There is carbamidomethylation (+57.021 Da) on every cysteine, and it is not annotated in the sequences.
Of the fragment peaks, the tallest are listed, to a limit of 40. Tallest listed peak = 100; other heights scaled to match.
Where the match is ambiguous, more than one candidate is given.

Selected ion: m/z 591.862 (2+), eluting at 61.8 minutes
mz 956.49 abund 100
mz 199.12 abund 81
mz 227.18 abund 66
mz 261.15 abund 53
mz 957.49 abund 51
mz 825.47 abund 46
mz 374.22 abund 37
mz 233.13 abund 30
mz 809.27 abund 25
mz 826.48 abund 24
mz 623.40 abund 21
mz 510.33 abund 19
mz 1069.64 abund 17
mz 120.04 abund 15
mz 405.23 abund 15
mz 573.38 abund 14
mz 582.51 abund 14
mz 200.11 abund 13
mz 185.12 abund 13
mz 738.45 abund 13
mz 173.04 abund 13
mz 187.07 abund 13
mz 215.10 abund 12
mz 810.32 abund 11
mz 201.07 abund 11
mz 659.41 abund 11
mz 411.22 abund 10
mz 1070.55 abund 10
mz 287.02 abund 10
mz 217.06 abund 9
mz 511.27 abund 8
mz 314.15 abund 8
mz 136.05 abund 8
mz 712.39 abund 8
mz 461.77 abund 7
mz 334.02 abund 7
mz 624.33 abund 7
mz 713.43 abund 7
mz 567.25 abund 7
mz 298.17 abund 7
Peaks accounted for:
| m/z | ion |
|---|---|
| 185.12 | y(1) +R(+10.01) |
| 298.17 | y(2) +L |
| 411.22 | y(3) +I |
| 510.33 | y(4) +V |
| 623.40 | y(5) +I |
| 738.45 | y(6) +D |
| 825.47 | y(7) +S |
| 956.49 | y(8) +M |
| 1069.64 | y(9) +L |
| 227.18 | b(2) +IL |
| 199.12 | a(2) |
| 511.27 | y(4) iso1 |
| 624.33 | y(5) iso1 |
| 826.48 | y(7) iso1 |
| 957.49 | y(8) iso1 |
| 1070.55 | y(9) iso1 |
Proposed peptide: ILMSDIVILR(+10.01) (confidence 0.99)
PTMs: a heavy SILAC label on R10 | Chemical formula: C47[13C]6H97N9[15N]4O14S | Bonds covered: 9 of 9 | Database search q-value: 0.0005 | Protein: Ribosome biogenesis protein BMS1 (BMS1, Q08965) | Position in protein: 995-1004 | Measured neutral mass: 1181.709 Da

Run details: The biological source of the sample is Saccharomyces cerevisiae. Chromatin pellets in 8 M urea, reduced/alkylated, Benzonase plus LysC then trypsin digestion, C18 desalting; 50 cm C18 nano-LC (nLC1000) on Orbitrap Fusion, HCD/EThcD fragmentation, ion-trap MS/MS, SILAC quantification. The sample: material: chromatin fraction. Peptides were produced with trypsin as the protease. Fragmentation: HCD; instrument: Orbitrap Fusion. Low-resolution MS/MS; allow 0.5 m/z on fragment masses.